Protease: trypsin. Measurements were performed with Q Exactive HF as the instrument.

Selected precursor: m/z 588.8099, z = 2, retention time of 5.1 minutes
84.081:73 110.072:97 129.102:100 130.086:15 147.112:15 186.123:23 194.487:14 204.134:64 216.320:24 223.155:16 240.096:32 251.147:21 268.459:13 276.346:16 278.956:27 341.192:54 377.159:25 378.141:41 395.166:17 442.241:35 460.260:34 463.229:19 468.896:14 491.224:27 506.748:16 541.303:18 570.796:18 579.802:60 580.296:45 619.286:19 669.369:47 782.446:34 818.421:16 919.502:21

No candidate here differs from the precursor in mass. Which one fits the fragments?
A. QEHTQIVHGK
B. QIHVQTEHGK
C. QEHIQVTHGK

QEHIQVTHGK, choice C.

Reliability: confident
What each peak is: y1 = 147.112 | y2 = 204.134 | y3 = 341.192 | y4 = 442.241 | y5 = 541.303 | y6 = 669.369 | y7 = 782.446 | y8 = 919.502 | y8 2+ = 460.260 | b3 = 395.166 | y1-H2O = 129.102 | y1-NH3 = 130.086 | y2-H2O = 186.123 | b2-H2O = 240.096 | b3-H2O = 377.159 | b3-NH3 = 378.141 | b4-NH3 = 491.224 | b5-NH3 = 619.286 | b7-H2O = 818.421 | b9-H2O 2+ = 506.748 | p-H2O 2+ = 579.802 | p-NH3 2+ = 580.296 | immonium K-NH3 = 84.081 | immonium H = 110.072